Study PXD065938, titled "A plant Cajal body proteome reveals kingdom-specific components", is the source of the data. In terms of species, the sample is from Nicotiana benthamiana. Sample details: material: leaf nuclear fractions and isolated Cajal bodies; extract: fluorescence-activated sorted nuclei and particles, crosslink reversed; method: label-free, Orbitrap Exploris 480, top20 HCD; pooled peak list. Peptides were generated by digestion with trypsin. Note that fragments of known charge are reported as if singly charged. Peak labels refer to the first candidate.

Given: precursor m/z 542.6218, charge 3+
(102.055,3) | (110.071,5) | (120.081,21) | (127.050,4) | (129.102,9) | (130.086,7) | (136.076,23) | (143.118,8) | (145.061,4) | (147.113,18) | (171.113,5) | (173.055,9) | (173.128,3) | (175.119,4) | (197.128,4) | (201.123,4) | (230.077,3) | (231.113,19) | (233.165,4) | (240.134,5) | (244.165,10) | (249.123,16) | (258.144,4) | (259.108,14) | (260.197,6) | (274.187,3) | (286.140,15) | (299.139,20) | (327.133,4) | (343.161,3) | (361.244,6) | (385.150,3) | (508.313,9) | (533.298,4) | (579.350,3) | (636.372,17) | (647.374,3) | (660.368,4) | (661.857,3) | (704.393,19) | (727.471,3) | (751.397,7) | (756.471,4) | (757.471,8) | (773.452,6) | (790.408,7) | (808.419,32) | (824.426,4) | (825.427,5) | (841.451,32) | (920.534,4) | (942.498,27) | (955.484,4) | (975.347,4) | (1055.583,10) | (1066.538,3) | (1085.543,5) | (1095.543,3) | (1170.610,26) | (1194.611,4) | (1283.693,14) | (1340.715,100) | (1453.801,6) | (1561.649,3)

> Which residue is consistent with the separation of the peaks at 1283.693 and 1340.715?
Observed difference: 57.022. Matching residue: glycine (G). Residue mass: 57.021.

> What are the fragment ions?
147.113 y1 +K, 647.374 y7, 704.393 y8 +G, 841.451 y9 +H, 942.498 y10 +T, 1055.583 y11 +I, 1170.610 y12 +D, 1283.693 y13 +L, 1340.715 y14 +G, 1453.801 y15 +L, 173.055 b2 +DG, 286.140 b3 +L, 343.161 b4 +G, 129.102 y1-H2O, 130.086 y1-NH3, 824.426 y9-NH3, 661.857 y14-H2O^2, 145.061 a2, 258.144 a3, 143.118 int. GL-CO, 171.113 int. GL, 173.128 int. LS-CO, 201.123 int. LS, 110.071 Imm-H

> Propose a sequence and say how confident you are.
1) DGLGLDITHGGLSSGVK, 99%

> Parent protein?
Uncharacterized protein LOC104220125 (LOC104220125, A0A1U7VMT1, Nicotiana sylvestris), residues 195 to 211; number of other genes with the same peptide: 2.